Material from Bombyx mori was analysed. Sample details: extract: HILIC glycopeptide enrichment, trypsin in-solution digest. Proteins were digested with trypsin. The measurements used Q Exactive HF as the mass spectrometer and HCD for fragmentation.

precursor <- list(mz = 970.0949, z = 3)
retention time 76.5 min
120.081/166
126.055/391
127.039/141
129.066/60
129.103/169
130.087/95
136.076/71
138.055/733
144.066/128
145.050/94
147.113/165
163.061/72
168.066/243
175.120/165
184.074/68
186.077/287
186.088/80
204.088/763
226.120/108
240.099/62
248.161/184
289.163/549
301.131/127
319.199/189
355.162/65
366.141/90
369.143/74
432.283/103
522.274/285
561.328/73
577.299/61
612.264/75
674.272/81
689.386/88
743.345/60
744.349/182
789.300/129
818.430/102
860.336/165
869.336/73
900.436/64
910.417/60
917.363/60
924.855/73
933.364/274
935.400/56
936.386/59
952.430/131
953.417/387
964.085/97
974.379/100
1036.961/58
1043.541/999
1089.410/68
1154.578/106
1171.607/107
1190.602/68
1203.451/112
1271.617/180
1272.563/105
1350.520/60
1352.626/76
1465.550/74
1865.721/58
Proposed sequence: YHGQGMDAGGN[+0.9840]NFDSGQQPQEQELATK
Probability correct: 0.90
Other possibilities: YHGQGMDAGGNN[+0.9840]FDSGQQPQEQELATK, 0.05
The fragments leave the site open.
Chemical formula: C120H178N36O47S
Theoretical neutral mass: 2907.2366 Da
Error: +9.0 ppm
Matched intensity: 48%
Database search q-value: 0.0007
Order taken from the database: Y1-H2, G3-M6, S15-Q17, P19-Q20
What each peak is (best match): 1043.541 is y9; 522.274 is y9++; 933.364 is b18++; 319.199 is y3; 248.161 is y2; 129.103 is y1-H2O; 120.081 is imm(F); 860.336 is b8; 147.113 is y1; 789.300 is b7; 301.131 is b2; 1203.451 is b12; 226.120 is int. QP; 1171.607 is y10; 1154.578 is y10-NH3; 432.283 is y4; 818.430 is y7; 974.379 is b10; 964.085 is parent-H2O+++; 130.087 is y1-NH3; 689.386 is y6; 674.272 is b6; 186.088 is int. GQ; 612.264 is int. PQEQE; 1465.550 is b14; 561.328 is y5; 924.855 is b18-NH3++; 869.336 is b17++; 136.076 is imm(Y); 1089.410 is b11; 355.162 is int. PQE; 577.299 is y10-H2O++; 917.363 is b9; 129.066 is int. AG; 1350.520 is b13; 1865.721 is b18